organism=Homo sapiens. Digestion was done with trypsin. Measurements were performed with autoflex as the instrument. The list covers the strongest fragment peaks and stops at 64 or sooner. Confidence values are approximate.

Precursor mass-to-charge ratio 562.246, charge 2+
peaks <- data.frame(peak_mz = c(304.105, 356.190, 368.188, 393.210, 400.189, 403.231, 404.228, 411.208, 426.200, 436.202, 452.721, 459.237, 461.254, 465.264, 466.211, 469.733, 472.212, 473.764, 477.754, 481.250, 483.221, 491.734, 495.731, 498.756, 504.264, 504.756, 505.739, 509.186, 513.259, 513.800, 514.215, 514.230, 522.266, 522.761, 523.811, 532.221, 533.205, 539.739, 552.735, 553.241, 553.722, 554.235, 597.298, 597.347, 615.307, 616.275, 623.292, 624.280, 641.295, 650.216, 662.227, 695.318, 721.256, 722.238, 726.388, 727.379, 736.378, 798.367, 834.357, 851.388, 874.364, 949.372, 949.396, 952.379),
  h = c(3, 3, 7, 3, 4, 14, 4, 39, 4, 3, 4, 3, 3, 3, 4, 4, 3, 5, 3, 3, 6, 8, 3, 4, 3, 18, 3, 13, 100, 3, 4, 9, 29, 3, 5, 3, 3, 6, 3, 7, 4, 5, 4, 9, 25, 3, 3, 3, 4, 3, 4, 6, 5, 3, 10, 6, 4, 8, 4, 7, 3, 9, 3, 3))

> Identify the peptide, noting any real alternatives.
ARNS(+79.97)PDLDR
Certainty: 0.99

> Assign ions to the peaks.
y3+ = 403.231, b4-H3PO4+ = 411.208, b8-H3PO4++ = 426.200, b4+ = 509.186, prec-H3PO4++ = 513.259, prec-H2O++ = 553.241, y5-H2O+ = 597.298, y5+ = 615.307, b6-H3PO4+ = 623.292, b6+ = 721.256, b7-H3PO4+ = 736.378, y7-H3PO4+ = 798.367, b7+ = 834.357, b8-H3PO4+ = 851.388, b8+ = 949.372

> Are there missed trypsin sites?
1: after R2.